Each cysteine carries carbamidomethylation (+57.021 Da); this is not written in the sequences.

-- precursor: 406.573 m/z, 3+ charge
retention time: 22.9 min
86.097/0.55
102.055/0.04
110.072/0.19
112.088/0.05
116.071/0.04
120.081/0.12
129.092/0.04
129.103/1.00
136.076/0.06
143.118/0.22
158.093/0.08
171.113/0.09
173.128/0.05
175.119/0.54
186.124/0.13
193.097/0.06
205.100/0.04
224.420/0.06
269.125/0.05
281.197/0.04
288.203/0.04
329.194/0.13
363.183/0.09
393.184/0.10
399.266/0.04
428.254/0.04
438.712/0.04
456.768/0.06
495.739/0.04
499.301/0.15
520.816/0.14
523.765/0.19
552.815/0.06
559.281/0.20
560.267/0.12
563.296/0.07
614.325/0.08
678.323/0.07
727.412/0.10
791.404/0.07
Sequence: LKGKLDGIAM(+15.99)R
How sure: high, 99%
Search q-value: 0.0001; From protein: Type I glyceraldehyde-3-phosphate dehydrogenase (gap, A0ABY6I3E6); Residues: 224-234; Species: Streptomyces peucetius; Precursor neutral mass: 1216.697 Da; Order taken from the database: K2-K4, G7-I8, A9-M10
Explained peaks:
ion	m/z
Imm-L/I	86.097
Imm-R-NH3	112.088
y1-NH3	158.093
y1	175.119
b3-H2O	281.197
y3-CH4SO	329.194
y3	393.184
y5-CH4SO	499.301
y10-CH4SO^2+	520.816
y10^2+	552.815
y5	563.296
y6-CH4SO	614.325
y6	678.323
y7-CH4SO	727.412
y7	791.404

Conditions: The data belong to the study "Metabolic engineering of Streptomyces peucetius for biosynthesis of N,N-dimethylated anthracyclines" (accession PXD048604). Sample: Streptomyces peucetius subsp. caesius. Digestion enzyme: trypsin. Tandem mass spectra were obtained on Q Exactive HF by means of HCD fragmentation.